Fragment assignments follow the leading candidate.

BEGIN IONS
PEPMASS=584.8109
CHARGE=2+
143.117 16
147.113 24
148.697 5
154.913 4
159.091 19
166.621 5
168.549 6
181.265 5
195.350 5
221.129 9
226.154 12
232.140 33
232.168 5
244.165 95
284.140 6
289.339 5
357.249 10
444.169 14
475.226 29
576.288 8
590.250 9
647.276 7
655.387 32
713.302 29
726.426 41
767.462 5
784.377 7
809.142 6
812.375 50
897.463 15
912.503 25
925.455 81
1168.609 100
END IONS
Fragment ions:
y(1): 147.113
y(2): 244.165
y(3): 357.249
b(6): 713.302
b(7): 812.375
b(8): 925.455
y(2)-H2O: 226.154
a(7): 784.377
a(8): 897.463
p: 1168.609
Best candidate: C[+39.9949]RDANLVLPK
Confidence: 35%
Neutral mass: 1167.607 Da

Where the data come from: Species of origin: Caenorhabditis elegans. Recorded for this sample: material: whole worm lysate, RNA bait pulldown; time: gravid adult; medium: NGM plates with E. coli HB101. The digest was prepared with trypsin. Data were collected on Q Exactive. These are deconvoluted peaks, so an ion of higher charge, the precursor included, can appear at its 1+ m/z.